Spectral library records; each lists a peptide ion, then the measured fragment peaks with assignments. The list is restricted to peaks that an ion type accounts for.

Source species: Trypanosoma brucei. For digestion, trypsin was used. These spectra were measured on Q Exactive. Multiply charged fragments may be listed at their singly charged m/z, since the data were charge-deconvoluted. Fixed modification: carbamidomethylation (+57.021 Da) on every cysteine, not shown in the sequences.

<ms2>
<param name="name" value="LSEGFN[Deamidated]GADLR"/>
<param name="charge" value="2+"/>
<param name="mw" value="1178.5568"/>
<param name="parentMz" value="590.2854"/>
<masses>102.056 120.081 173.129 175.119 183.113 201.124 274.103 288.204 531.289 646.316 793.386 850.406 1066.479</masses>
<heights>286 999 195 398 157 185 104 648 357 618 163 396 174</heights>
<assignment>"immonium E" "immonium F" "a(2)" "y(1)" "b(2)-H2O" "b(2)" "internal SEG" "y(2)" "y(5)" "y(6)" "y(7)" "y(8)" "y(10)"</assignment>
</ms2>
Confidence: firm